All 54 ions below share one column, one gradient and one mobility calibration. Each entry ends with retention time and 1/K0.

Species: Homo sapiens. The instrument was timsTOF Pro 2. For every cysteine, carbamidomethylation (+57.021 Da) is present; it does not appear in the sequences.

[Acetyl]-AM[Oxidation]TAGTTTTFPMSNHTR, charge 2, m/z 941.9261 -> 1/K0 1.207, RT 54.5 min
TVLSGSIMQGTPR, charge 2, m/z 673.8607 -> 1/K0 0.998, RT 57.9 min
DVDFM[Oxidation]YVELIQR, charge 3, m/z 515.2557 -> 1/K0 0.808, RT 84.1 min
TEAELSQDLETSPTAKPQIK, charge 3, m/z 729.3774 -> 1/K0 1.005, RT 56.1 min
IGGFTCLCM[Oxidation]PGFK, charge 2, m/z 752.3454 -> 1/K0 1.039, RT 68.9 min
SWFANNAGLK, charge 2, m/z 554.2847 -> 1/K0 0.908, RT 58.4 min
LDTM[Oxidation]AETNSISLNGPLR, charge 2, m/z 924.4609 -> 1/K0 1.138, RT 66.6 min
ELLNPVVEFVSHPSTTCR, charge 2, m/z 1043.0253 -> 1/K0 1.290, RT 80.2 min
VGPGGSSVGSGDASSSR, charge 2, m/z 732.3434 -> 1/K0 0.992, RT 29.5 min
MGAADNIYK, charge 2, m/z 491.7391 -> 1/K0 0.848, RT 39.1 min
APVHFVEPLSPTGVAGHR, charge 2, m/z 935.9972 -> 1/K0 1.165, RT 57.5 min
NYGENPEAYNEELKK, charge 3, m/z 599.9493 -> 1/K0 0.908, RT 42.9 min
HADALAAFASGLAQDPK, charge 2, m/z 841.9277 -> 1/K0 1.146, RT 70.1 min
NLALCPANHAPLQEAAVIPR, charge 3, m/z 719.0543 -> 1/K0 1.028, RT 69.8 min
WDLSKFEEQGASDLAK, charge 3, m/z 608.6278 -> 1/K0 0.836, RT 73.3 min
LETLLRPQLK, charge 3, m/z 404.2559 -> 1/K0 0.800, RT 55.5 min
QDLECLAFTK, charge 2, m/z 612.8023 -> 1/K0 0.963, RT 62.5 min
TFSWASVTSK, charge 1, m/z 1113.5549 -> 1/K0 1.422, RT 60.7 min
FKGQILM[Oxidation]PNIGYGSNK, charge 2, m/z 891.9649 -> 1/K0 1.131, RT 57.2 min
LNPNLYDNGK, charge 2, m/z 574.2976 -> 1/K0 0.907, RT 42.8 min
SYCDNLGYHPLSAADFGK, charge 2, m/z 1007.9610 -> 1/K0 1.192, RT 65.8 min
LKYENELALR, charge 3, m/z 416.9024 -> 1/K0 0.806, RT 50.8 min
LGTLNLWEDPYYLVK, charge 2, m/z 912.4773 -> 1/K0 1.186, RT 95.6 min
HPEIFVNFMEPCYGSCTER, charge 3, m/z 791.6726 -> 1/K0 0.945, RT 76.9 min
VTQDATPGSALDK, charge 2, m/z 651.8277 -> 1/K0 0.955, RT 36.5 min
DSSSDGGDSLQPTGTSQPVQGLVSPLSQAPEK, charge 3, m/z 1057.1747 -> 1/K0 1.052, RT 77.7 min
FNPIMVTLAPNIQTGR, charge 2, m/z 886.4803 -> 1/K0 1.109, RT 85.5 min
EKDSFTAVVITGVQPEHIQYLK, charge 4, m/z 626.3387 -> 1/K0 0.921, RT 75.5 min
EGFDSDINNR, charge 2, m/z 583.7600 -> 1/K0 0.931, RT 40.4 min
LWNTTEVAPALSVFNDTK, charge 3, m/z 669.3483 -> 1/K0 0.984, RT 89.7 min
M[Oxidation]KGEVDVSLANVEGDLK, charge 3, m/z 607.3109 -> 1/K0 0.942, RT 65.9 min
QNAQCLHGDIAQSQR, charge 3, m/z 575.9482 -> 1/K0 0.851, RT 29.8 min
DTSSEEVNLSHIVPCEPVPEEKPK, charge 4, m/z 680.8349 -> 1/K0 0.976, RT 67.5 min
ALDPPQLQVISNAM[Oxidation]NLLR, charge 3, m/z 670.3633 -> 1/K0 0.930, RT 94.0 min
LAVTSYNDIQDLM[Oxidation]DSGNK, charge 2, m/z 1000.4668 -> 1/K0 1.191, RT 66.2 min
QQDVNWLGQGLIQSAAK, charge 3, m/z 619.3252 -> 1/K0 0.932, RT 79.4 min
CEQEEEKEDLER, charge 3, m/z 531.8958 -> 1/K0 0.844, RT 28.6 min
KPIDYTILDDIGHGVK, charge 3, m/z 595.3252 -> 1/K0 0.926, RT 70.5 min
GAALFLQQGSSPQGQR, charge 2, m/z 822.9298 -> 1/K0 1.081, RT 55.9 min
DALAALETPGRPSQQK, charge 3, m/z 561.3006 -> 1/K0 0.873, RT 53.2 min
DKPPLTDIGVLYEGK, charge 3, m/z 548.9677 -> 1/K0 0.894, RT 72.1 min
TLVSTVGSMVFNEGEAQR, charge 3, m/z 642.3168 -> 1/K0 0.911, RT 82.3 min
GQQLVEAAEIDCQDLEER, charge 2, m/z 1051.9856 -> 1/K0 1.200, RT 69.0 min
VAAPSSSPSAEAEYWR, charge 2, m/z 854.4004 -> 1/K0 1.087, RT 56.9 min
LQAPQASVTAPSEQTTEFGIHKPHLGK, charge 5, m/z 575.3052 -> 1/K0 0.914, RT 57.9 min
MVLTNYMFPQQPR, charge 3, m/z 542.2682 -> 1/K0 0.845, RT 76.4 min
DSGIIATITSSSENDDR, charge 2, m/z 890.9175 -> 1/K0 1.186, RT 68.9 min
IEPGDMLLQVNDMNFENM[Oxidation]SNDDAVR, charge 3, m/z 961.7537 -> 1/K0 1.028, RT 89.9 min
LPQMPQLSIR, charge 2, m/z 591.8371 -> 1/K0 0.945, RT 72.1 min
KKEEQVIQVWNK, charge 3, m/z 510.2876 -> 1/K0 0.777, RT 40.5 min
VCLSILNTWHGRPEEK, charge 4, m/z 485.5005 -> 1/K0 0.812, RT 61.4 min
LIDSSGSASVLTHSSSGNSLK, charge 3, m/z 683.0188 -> 1/K0 1.004, RT 52.4 min
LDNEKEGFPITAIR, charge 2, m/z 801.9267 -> 1/K0 1.103, RT 60.9 min
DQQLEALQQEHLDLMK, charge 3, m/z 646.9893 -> 1/K0 0.933, RT 70.4 min